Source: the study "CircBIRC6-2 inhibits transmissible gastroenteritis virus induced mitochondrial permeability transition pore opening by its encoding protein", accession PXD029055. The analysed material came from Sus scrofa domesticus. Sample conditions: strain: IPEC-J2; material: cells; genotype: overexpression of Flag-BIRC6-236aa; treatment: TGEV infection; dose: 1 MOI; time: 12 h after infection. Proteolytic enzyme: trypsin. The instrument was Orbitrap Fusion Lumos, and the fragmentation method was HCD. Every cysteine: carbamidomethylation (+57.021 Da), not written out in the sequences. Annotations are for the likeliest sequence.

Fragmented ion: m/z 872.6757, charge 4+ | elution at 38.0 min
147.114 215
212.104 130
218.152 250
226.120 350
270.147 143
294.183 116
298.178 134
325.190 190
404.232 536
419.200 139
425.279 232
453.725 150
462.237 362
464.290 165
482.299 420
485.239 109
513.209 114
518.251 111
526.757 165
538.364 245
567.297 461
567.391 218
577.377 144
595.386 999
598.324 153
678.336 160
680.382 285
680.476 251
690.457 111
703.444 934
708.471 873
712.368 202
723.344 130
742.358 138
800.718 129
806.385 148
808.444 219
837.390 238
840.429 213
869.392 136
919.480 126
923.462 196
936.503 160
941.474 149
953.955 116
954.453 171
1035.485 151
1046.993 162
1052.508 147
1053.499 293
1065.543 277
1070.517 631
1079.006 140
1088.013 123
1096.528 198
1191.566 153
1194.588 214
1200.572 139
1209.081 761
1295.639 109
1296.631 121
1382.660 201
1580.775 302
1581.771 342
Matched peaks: {"y_1 +K": 147.114, "y_2 +A": 218.152, "y_3 +W": 404.232, "y_4 +Y": 567.297, "y_5 +L": 680.382, "y_6 +Q": 808.444, "y_7 +Q": 936.503, "y_8 +E": 1065.543, "y_9 +E": 1194.588, "y_11 +ST": 1382.660, "y_12^2+ +T": 742.358, "y_13 +P": 1580.775, "y_18^2+": 1046.993, "y_21^2+ +PQV": 1209.081, "y_21^3+": 806.385, "b_5": 485.239, "b_6 +L": 598.324, "b_7 +N": 712.368, "b_8 +Q": 840.429, "b_9 +T": 941.474, "b_10 +E": 1070.517, "b_12 +PQ": 1295.639, "b_18^2+": 953.955, "b_21^2+ +PTS": 1096.528, "y_7-NH3": 919.480, "y_21-NH3^2+": 1200.572, "b_9-H2O": 923.462, "b_10-H2O": 1052.508, "b_10-NH3": 1053.499, "b_21-NH3^2+": 1088.013, "internal PN": 212.104, "internal PQ": 226.120, "internal PQV": 325.190, "b_18^2+ M+1": 954.453, "y_13 M+1": 1581.771}
Likeliest peptide: VPNSSLNQTEPQVSSSHNPTSTEEQQLYWAK at M+1
Chance of being right: 98%
Modified residues: none
Elemental formula: C149H228N42O55
Monoisotopic mass: 3485.6335 Da
Share of listed intensity explained: 53%
Backbone bonds with an ion: 21 of 30
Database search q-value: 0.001
Precursor neutral mass: 3486.674 Da (M+1 peak)